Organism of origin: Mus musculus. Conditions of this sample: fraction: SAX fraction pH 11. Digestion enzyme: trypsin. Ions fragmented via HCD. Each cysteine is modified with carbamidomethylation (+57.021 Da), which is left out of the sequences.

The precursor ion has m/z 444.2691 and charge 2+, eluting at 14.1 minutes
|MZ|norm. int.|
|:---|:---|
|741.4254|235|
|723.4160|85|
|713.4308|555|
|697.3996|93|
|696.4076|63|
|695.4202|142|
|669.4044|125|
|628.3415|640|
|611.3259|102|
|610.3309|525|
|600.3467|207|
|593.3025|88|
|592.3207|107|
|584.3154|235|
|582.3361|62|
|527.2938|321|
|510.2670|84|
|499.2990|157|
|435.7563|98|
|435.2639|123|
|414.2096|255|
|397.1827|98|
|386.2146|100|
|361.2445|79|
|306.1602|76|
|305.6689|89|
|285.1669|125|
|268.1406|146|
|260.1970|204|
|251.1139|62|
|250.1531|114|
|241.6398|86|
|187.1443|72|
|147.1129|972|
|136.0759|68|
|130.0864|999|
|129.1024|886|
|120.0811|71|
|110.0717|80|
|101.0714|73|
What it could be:
1) QREITLK (prob. 0.95)
Chemical formula: C38H70N12O12 | Residues whose order the peaks leave open: Q1-R2
Peak labels: a1 at 101.0714, y1-H2O at 129.1024, y1-NH3 at 130.0864, y1 at 147.1129, y2 at 260.1970, b2-NH3 at 268.1406, b2 at 285.1669, b5-H2O²⁺ at 305.6689, b5-NH3²⁺ at 306.1602, y3 at 361.2445, a3 at 386.2146, b3-NH3 at 397.1827, b3 at 414.2096, parent-H2O²⁺ at 435.2639, parent-NH3²⁺ at 435.7563, a4 at 499.2990, b4-NH3 at 510.2670, b4 at 527.2938, a5 at 600.3467, b5-H2O at 610.3309, b5 at 628.3415, a6 at 713.4308, b6-H2O at 723.4160, b6 at 741.4254